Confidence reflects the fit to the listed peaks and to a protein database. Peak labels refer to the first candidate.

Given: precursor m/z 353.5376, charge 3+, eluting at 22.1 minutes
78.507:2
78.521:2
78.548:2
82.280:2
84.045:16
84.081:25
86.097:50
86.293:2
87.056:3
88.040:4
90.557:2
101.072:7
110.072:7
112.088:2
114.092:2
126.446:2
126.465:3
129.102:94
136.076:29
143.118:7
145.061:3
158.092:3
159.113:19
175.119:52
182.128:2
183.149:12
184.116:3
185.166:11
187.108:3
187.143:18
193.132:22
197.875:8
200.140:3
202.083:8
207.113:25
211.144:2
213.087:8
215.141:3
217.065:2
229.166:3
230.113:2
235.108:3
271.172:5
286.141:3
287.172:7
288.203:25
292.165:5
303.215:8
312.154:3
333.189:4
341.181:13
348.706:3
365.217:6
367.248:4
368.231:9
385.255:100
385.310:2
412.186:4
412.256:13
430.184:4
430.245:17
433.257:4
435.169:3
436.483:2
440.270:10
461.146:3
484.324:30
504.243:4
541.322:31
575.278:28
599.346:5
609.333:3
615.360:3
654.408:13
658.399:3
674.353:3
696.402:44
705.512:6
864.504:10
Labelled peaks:
imm K-NH3: 84.081
imm L/I: 86.097
imm D: 88.040
imm R-NH3: 112.088
imm Y: 136.076
y1-NH3: 158.092
y1: 175.119
internal PL-CO: 183.149
y3²⁺: 193.132
a2: 207.113
internal PL: 211.144
internal PD: 213.087
b2: 235.108
y2-NH3: 271.172
y2: 288.203
internal YK: 292.165
internal PDV: 312.154
internal KPD: 341.181
y6²⁺: 348.706
y3-NH3: 368.231
y3: 385.255
y4: 484.324
internal YKPD: 504.243
b5: 575.278
y5: 599.346
b6: 674.353
y6: 696.402
Top hit: AYKPDVPLR
Match confidence: 0.99
Mods: none
Calculated mass: 1057.5920 Da
Share of listed intensity explained: 56%
Cleavages seen: 7 of 8
Protein match: SAC3/GANP/THP3 conserved domain-containing protein (SMACR_04721, A0A8S8ZKQ7)
Residues: 453-461
Protein's organism: Sordaria macrospora
Measured neutral mass: 1057.591 Da
Order not shown by the fragments: A1-Y2
Probable co-eluting peptide: SGGLDVQVITHKR, 4+, precursor 353.20. Ions: b2 145.061, b3 202.083, y2 303.215, y3 440.270, y4 541.322, y5 654.408

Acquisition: The specimen is from Sordaria macrospora. The protease here was trypsin.